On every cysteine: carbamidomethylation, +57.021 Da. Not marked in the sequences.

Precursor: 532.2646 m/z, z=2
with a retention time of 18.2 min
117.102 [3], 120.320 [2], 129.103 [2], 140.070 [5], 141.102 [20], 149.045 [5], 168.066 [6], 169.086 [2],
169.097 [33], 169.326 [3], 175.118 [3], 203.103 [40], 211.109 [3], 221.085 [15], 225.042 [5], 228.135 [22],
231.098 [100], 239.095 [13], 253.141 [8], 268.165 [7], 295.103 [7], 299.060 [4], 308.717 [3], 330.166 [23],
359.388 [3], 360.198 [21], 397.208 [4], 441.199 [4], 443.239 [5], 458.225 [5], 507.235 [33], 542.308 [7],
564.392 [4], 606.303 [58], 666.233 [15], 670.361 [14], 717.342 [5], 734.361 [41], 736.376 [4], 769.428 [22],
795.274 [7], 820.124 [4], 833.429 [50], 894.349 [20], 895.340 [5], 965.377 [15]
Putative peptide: TEVQVM[Oxidation]GGAR
Reliability: 99%
Modified residues: oxidation on M6; Precursor mass error: +1.7 ppm; Backbone bonds with an ion: 6 of 9; Measured neutral mass: 1062.515 Da; Stretches of unproven order: T1-E2, G7-A9
Assigned peaks:
175.118: y1+
360.198: y4+
507.235: y5+
606.303: y6+
734.361: y7+
833.429: y8+
231.098: b2+
330.166: b3+
458.225: b4+
443.239: y5-CH4SO+
542.308: y6-CH4SO+
670.361: y7-CH4SO+
717.342: y7-NH3+
769.428: y8-CH4SO+
441.199: b4-NH3+
203.103: a2+
228.135: internal VQ

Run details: The biological source of the sample is Homo sapiens. Proteins were proteolysed with trypsin. Ions fragmented via HCD.